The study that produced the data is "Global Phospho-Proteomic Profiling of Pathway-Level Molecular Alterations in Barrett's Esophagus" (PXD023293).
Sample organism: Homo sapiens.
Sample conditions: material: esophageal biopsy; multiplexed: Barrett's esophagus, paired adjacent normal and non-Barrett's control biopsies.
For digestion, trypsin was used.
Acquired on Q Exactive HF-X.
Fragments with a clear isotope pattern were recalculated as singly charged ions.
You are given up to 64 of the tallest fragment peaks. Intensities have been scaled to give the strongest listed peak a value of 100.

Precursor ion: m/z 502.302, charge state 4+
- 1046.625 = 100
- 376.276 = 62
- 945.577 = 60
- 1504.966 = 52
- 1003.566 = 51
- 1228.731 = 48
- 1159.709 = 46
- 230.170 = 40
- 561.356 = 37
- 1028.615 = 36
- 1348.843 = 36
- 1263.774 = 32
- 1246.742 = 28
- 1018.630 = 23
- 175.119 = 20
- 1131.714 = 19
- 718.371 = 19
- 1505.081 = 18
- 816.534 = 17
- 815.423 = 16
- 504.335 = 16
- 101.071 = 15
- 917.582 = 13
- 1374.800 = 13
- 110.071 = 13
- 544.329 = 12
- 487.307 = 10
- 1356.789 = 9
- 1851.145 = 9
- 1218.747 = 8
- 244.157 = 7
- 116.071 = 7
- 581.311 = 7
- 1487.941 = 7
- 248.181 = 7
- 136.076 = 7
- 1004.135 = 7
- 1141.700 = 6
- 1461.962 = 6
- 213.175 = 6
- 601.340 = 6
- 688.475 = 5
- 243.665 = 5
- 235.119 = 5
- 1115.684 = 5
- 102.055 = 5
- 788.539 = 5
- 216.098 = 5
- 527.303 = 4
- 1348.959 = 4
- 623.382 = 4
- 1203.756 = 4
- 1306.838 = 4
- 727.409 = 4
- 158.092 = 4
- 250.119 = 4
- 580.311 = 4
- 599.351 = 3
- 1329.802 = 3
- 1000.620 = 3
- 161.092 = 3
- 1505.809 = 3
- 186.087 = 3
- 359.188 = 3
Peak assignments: y1 376.276 | y2 504.335 | y3 561.356 | b2 688.475 | b3 816.534 | b4 945.577 | b5 1046.625 | b6 1159.709 | b7 1246.742 | b8 1374.800 | y2-NH3 487.307 | y2-NH3^2+ 244.157 | y3-NH3 544.329 | b5-H2O 1028.615 | b6-H2O 1141.700 | b7-H2O 1228.731 | b8-H2O 1356.789 | a3 788.539 | a4 917.582 | a5 1018.630 | a6 1131.714 | a7 1218.747 | internal GQ-CO 158.092 | internal GQ 186.087 | internal SQ 216.098 | Q immonium 101.071 | E immonium 102.055 | whole tag 230.170
Putative peptide: [TMT6plex]-K[TMT6plex]TQETLSQAGQK[TMT6plex]
Probability: 0.99
Calculated monoisotopic mass: 2005.1776 Da | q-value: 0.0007